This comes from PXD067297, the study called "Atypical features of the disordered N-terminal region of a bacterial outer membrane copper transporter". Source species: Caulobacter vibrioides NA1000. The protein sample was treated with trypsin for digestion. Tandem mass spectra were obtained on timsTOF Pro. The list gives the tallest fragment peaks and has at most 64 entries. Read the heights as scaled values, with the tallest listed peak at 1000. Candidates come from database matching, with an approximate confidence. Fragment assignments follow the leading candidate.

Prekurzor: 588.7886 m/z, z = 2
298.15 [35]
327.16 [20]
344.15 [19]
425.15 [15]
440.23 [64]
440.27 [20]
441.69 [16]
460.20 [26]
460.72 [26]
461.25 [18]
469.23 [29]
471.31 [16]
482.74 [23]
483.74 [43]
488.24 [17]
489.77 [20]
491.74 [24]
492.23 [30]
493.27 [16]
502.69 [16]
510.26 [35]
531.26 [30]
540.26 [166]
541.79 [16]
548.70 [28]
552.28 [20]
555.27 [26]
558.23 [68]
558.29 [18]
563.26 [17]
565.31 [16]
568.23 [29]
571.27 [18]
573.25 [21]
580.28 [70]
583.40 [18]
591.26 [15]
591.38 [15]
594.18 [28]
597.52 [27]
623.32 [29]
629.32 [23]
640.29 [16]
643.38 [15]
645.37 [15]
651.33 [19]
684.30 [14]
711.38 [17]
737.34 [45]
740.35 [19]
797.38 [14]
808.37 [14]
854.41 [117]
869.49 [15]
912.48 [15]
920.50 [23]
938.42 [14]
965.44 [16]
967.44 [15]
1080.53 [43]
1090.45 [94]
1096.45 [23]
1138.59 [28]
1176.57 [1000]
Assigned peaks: 440.23 (y4), 555.27 (y5), 684.30 (y6), 797.38 (y7), 854.41 (y8), 491.74 (y9(2+)), 540.26 (y10(2+)), 493.27 (b5), 737.34 (b7), 808.37 (b8), 965.44 (y9-NH3), 482.74 (y9-H2O(2+)), 531.26 (y10-H2O(2+)), 580.28 (parent-NH3(2+)), 1176.57 (parent), 640.29 (PQGLED internal)
Candidates, best first:
1. PPQGLEDAGHR (0.99)
Mods: none; Molecular formula: C49H77N17O17; Calculated mass: 1175.5683 Da; Precursor error: -4.8 ppm; Share of listed intensity explained: 59%; Protein's organism: Caulobacter vibrioides; Precursor neutral mass: 1175.563 Da; Termini: one end was not made by the enzyme